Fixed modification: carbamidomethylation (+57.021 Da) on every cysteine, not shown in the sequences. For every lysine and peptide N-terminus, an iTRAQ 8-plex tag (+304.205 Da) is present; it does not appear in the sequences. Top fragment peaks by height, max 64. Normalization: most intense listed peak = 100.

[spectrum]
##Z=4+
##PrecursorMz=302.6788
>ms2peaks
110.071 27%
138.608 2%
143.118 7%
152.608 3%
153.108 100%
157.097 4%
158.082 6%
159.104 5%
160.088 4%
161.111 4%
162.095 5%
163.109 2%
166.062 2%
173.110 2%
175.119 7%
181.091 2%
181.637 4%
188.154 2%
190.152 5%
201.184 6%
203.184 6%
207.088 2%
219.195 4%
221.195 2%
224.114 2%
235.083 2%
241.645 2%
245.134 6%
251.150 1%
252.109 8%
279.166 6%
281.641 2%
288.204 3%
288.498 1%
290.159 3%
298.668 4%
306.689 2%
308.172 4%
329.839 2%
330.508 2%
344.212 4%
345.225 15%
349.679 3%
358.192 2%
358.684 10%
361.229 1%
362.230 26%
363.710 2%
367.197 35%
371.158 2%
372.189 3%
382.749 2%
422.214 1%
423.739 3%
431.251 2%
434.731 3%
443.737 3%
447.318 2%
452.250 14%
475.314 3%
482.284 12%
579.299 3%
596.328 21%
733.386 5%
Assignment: GIHNHGIR
How sure: almost certain, 99%
Modified residues: only the fixed ones
Mass error: -2.3 ppm
Intensity explained: 47%
Bonds covered: 7 of 7
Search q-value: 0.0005
Source protein: Ribosomal protein S6 (PHATRDRAFT_39131, B7G7X0)
Protein positions: 25-32
Neutral mass: 1206.686 Da
Stretches of unproven order: none
What each peak is:
immonium H 110.071
y1 175.119
int. HN-CO 224.114
y4^2 241.645
y6^3 245.134
int. IH 251.150
int. HN 252.109
y2 288.204
b5^3 288.498
y5^2 298.668
b3^2 306.689
int. HGI 308.172
y3 345.225
y6-NH3^2 358.684
b1 362.230
b4^2 363.710
y6^2 367.197
int. NHGI 422.214
y7^2 423.739
a2 447.318
b2 475.314
y4 482.284
y5-NH3 579.299
y5 596.328
y6 733.386

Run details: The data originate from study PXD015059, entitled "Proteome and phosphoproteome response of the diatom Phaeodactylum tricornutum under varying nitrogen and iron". Biological source: Phaeodactylum tricornutum. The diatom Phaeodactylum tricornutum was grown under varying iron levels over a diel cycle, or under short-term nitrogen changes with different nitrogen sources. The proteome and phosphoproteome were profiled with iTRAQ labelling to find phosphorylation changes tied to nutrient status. Recorded for this sample: material: cells. Proteins were subjected to digestion with trypsin. The instrument in this experiment was LTQ Orbitrap Velos.